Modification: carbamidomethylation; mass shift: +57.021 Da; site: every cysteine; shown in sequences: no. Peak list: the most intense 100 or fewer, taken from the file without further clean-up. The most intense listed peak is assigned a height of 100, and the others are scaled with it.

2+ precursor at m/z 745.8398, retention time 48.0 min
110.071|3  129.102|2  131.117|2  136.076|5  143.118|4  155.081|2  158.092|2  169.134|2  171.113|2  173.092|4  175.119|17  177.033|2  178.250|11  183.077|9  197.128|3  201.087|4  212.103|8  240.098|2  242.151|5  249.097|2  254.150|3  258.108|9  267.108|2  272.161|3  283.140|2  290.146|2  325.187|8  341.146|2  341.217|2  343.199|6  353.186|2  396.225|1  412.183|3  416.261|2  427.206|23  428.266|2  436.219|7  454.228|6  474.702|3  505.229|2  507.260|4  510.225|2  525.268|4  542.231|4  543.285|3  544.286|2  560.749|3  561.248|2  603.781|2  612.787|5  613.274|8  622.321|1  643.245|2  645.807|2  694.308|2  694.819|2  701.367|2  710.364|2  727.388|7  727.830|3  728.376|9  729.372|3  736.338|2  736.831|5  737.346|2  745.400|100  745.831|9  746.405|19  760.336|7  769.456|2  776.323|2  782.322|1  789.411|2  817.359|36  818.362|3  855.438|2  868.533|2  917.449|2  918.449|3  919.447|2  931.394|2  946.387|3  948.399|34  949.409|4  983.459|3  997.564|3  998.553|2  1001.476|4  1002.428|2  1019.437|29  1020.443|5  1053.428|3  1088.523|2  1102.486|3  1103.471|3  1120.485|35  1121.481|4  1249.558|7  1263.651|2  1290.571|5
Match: EAGLTAMGFADHDR
Posterior probability: 99%
Calculated mass: 1489.6620 Da | Protein match: Histidinol-phosphatase (Moth_0817, Q2RKA5) | Precursor neutral mass: 1489.665 Da | Order not shown by the fragments: E1-A2
Ion assignments: y7 (817.359), y10 (1120.485), y8 (948.399), y9 (1019.437), y3 (427.206), y1 (175.119), b3 (258.108), b2-H2O (183.077), y5 (613.274), y6 (760.336), AGLT internal (343.199), b5-H2O (454.228), AGL internal (242.151), p-H2O²⁺ (736.831), y9 isotope (1020.443), y10 isotope (1121.481), a2 (173.092), y4 (542.231), y8 isotope (949.409), b2 (201.087), GL-CO internal (143.118), b6-H2O (525.268), y10²⁺ (560.749), GLT-H2O internal (254.150), GLT internal (272.161), y10-H2O (1102.486), y7 isotope (818.362), y8²⁺ (474.702), imm. H (110.071), y10-NH3 (1103.471), b3-H2O (240.098), b4-H2O (353.186), GL internal (171.113), y2 (290.146), y9²⁺ (510.225), y10²⁺ isotope (561.248), y1-NH3 (158.092)

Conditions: The sample material stems from Moorella thermoacetica ATCC 39073. Recorded for this sample: strain: ATCC 39073. The sample was digested using trypsin. Mass spectrometer Orbitrap Fusion Lumos, fragmentation HCD.